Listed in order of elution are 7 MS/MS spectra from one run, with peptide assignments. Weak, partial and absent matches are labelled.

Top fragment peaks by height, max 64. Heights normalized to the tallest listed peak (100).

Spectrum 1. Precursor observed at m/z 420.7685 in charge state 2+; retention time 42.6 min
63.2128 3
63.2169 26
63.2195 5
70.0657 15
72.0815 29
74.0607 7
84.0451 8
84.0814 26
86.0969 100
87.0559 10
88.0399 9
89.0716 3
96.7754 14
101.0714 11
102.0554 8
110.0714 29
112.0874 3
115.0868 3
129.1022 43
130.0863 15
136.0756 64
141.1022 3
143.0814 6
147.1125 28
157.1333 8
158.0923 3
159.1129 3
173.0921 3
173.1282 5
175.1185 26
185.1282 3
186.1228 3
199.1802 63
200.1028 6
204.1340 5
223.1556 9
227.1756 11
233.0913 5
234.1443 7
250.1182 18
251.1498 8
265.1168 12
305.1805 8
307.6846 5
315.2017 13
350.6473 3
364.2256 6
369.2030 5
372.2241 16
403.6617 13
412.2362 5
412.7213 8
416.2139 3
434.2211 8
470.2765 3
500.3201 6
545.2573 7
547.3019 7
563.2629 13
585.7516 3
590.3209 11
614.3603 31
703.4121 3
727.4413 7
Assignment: LINK[Carbamidomethyl]PAK [more likely than not]
Observed mass: 839.522 Da
Peak labels: immonium P = 70.0657; immonium K-NH3 = 84.0814; immonium L/I = 86.0969; immonium N = 87.0559; y_1-H2O = 129.1022; y_1-NH3 = 130.0863; y_1 = 147.1125; a_2 = 199.1802; b_2 = 227.1756; y_5++ = 307.6846; y_3 = 315.2017; y_6++ = 364.2256; y_4 = 500.3201; y_5 = 614.3603; y_6 = 727.4413

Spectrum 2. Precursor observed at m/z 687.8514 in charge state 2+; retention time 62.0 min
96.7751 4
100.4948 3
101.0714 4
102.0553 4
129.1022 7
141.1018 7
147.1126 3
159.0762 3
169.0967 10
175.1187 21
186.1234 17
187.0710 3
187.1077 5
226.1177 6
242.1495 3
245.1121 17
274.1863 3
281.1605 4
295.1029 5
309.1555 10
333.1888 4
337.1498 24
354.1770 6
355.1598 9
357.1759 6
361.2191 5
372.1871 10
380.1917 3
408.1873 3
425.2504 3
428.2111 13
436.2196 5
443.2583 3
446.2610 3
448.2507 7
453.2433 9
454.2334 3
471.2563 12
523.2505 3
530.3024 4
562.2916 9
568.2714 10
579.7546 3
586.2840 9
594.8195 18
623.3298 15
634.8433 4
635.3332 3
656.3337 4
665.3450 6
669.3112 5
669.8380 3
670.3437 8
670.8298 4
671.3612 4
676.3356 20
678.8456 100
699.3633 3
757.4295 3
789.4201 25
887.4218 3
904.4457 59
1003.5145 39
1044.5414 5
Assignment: EGK[Carbamidomethyl]VDLNNSSVR [more likely than not]; or [Carbamidomethyl]-EGKVDLNNSSVR [less likely]
Positional isomers that this scan does not fully resolve.
Observed mass: 1373.688 Da
Peak labels (top candidate): a_1 = 102.0553; a_2 = 159.0762; int. SV-H2O = 169.0967; y_1 = 175.1187; b_2 = 187.0710; int. SV = 187.1077; y_2 = 274.1863; b_3-H2O = 354.1770; b_3-NH3 = 355.1598; y_3 = 361.2191; b_3 = 372.1871; a_4 = 443.2583; y_4 = 448.2507; b_4-H2O = 453.2433; b_4-NH3 = 454.2334; b_4 = 471.2563; y_5 = 562.2916; b_5-H2O = 568.2714; b_5 = 586.2840; y_10++ = 594.8195; y_11++ = 623.3298; y_6 = 676.3356; parent-H2O++ = 678.8456; b_6 = 699.3633; y_7 = 789.4201; y_8-NH3 = 887.4218; y_8 = 904.4457; y_9 = 1003.5145

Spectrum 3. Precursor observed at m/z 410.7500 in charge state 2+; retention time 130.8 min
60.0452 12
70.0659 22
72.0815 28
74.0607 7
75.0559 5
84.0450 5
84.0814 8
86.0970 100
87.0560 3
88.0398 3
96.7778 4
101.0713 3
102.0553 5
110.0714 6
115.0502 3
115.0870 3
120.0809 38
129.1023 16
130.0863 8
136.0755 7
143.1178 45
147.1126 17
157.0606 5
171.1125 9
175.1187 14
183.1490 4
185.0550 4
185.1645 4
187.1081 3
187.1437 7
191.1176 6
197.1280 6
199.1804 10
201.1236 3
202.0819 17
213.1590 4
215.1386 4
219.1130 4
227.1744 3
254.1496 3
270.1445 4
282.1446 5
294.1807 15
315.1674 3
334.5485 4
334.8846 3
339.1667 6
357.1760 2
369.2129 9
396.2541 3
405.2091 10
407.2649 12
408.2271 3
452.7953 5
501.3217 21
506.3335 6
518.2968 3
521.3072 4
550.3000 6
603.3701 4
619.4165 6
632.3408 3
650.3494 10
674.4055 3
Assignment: SNLVLFK [almost certain]
Observed mass: 819.485 Da
Peak labels: a_1 = 60.0452; immonium V = 72.0815; immonium K-NH3 = 84.0814; immonium L/I = 86.0970; immonium N = 87.0560; immonium F = 120.0809; y_1-H2O = 129.1023; y_1-NH3 = 130.0863; y_1 = 147.1126; b_2-NH3 = 185.0550; int. LV-CO = 185.1645; b_2 = 202.0819; int. LV = 213.1590; y_2 = 294.1807; b_3 = 315.1674; y_3 = 407.2649; y_4 = 506.3335; y_5 = 619.4165

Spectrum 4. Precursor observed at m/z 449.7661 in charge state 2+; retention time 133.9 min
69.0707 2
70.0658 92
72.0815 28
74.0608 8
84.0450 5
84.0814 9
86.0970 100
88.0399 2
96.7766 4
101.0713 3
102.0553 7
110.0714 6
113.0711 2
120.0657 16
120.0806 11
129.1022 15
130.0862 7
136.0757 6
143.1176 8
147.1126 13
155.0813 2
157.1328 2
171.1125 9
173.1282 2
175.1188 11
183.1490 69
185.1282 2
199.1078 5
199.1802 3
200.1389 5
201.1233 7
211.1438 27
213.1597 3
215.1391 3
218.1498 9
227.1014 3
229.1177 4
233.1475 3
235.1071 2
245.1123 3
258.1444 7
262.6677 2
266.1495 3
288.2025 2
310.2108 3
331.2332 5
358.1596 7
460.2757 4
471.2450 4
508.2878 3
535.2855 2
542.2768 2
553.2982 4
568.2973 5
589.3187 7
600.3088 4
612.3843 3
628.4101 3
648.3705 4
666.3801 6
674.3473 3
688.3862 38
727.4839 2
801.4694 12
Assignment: PIVEEIAK [almost certain]
Observed mass: 897.518 Da
Peak labels: immonium P = 70.0658; immonium V = 72.0815; immonium E-H2O = 84.0450; immonium K-NH3 = 84.0814; immonium L/I = 86.0970; immonium E = 102.0553; y_1-H2O = 129.1022; y_1-NH3 = 130.0862; y_1 = 147.1126; int. IA-CO = 157.1328; a_2 = 183.1490; int. IA = 185.1282; y_2-H2O = 200.1389; y_2-NH3 = 201.1233; b_2 = 211.1438; int. IV = 213.1597; y_2 = 218.1498; int. VE = 229.1177; b_3 = 310.2108; y_3 = 331.2332; int. VEE = 358.1596; y_4 = 460.2757; int. IVEE = 471.2450; b_5 = 568.2973; y_5 = 589.3187; y_6 = 688.3862; y_7 = 801.4694

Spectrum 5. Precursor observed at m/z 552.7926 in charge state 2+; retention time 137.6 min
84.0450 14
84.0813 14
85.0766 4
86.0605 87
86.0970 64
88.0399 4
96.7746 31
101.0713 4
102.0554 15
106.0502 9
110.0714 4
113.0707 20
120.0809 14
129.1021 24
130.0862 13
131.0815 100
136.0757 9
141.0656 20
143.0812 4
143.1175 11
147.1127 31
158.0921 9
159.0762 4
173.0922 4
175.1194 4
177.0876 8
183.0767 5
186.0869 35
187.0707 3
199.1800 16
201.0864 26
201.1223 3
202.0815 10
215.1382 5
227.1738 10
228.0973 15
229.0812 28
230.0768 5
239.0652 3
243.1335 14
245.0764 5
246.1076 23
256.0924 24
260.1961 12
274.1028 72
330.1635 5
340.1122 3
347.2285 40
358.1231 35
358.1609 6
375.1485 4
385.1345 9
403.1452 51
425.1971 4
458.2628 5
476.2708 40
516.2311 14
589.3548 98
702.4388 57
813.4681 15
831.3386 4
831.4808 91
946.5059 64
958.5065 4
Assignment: [Carbamidomethyl]-TDEILESLK [highly likely]
Observed mass: 1103.571 Da
Peak labels: immonium E-H2O = 84.0450; immonium K-NH3 = 84.0813; immonium L/I = 86.0970; immonium D = 88.0399; immonium E = 102.0554; y_1-H2O = 129.1021; y_1-NH3 = 130.0862; a_1 = 131.0815; y_1 = 147.1127; b_1 = 159.0762; int. IL-CO = 199.1800; int. SL = 201.1223; int. EI-CO = 215.1382; int. IL = 227.1738; int. EI = 243.1335; int. DE = 245.0764; a_2 = 246.1076; b_2-H2O = 256.0924; y_2 = 260.1961; b_2 = 274.1028; int. LES = 330.1635; y_3 = 347.2285; int. DEI = 358.1609; a_3 = 375.1485; b_3-H2O = 385.1345; b_3 = 403.1452; y_4-H2O = 458.2628; y_4 = 476.2708; b_4 = 516.2311; y_5 = 589.3548; y_6 = 702.4388; y_7-H2O = 813.4681; y_7 = 831.4808; y_8 = 946.5059

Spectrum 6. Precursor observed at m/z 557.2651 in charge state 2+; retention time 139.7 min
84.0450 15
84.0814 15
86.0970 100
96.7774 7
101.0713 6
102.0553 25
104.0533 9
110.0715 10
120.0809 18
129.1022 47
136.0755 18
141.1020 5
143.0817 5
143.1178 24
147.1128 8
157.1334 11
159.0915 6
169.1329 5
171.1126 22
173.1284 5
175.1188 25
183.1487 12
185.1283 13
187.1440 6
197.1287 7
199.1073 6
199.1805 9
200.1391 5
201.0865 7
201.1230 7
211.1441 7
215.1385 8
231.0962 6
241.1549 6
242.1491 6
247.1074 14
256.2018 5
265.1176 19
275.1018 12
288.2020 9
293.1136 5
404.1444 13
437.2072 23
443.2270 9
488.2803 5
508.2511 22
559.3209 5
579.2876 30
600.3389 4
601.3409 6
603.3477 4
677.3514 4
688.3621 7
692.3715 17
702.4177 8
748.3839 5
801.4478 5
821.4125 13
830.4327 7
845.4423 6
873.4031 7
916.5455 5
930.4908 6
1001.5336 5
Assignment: EYELAAFDR [almost certain]
Observed mass: 1112.516 Da
Peak labels: immonium E-H2O = 84.0450; immonium L/I = 86.0970; a_1 = 102.0553; immonium F = 120.0809; immonium Y = 136.0755; int. AA = 143.0817; int. LA-CO = 157.1334; y_1 = 175.1188; int. LA = 185.1283; a_2 = 265.1176; b_2-H2O = 275.1018; b_2 = 293.1136; b_3-H2O = 404.1444; y_4 = 508.2511; y_5 = 579.2876; y_6 = 692.3715; y_7 = 821.4125

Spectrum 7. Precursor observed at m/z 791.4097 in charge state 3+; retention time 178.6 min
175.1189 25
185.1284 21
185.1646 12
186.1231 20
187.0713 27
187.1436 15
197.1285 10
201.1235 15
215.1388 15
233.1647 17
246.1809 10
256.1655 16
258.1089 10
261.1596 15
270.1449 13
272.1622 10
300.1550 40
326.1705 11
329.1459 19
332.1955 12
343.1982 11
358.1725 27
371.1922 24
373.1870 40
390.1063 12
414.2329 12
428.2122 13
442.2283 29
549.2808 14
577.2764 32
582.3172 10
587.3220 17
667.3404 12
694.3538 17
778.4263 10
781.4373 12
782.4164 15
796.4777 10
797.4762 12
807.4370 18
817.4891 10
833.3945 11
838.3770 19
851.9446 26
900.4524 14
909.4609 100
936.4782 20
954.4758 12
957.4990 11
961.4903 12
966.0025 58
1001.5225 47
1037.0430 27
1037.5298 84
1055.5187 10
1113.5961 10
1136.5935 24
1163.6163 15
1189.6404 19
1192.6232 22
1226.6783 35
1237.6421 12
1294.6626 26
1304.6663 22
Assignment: GEIAAIN[Deamidated]GLDLDGSDLSLNKEVK [highly likely]
Observed mass: 2371.207 Da
Peak labels: b_2 = 187.0713; y_2 = 246.1809; int. IAA = 256.1655; a_3 = 272.1622; b_3 = 300.1550; a_4 = 343.1982; b_4 = 371.1922; a_5 = 414.2329; b_5 = 442.2283; y_16++ = 851.9446; y_17-H2O++ = 900.4524; y_17++ = 909.4609; y_18++ = 966.0025; y_19++ = 1001.5225; y_20++ = 1037.0430; b_21-NH3++ = 1055.5187; y_11 = 1189.6404; y_12 = 1304.6663

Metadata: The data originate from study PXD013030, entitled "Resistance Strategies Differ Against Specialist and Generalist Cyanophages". Experimental condition: organism: Synechococcus; treatment: cyanophage infection. enzyme=trypsin. How were the spectra acquired? On Q Exactive, using HCD.